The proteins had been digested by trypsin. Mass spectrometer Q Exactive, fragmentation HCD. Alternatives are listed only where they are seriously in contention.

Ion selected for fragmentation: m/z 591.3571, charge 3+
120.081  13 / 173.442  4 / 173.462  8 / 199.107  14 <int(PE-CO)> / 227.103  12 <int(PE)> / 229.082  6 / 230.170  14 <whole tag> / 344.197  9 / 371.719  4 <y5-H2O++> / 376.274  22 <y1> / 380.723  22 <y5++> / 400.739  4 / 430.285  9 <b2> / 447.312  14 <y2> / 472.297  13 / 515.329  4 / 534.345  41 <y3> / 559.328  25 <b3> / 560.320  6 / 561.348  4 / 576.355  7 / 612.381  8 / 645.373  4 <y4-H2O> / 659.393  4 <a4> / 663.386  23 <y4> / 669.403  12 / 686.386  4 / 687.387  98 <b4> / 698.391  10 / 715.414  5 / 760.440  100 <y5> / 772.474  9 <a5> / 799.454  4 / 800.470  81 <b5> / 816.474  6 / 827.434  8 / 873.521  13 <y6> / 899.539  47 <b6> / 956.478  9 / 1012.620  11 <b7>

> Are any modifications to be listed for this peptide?
Reportable modification: yes; a TMT 6/10/11-plex tag on the N-terminus and a TMT 6/10/11-plex tag on K12.

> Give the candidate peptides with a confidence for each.
(tmt)-SLEQIVLPESAK(tmt)
Estimated confidence: almost certain, 99%

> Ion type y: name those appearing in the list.
y1, y2, y3, y4, y5 and y6.

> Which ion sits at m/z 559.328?
What appears at m/z 559.328 is b3, namely the first 3 residues (SLE), charge 1+.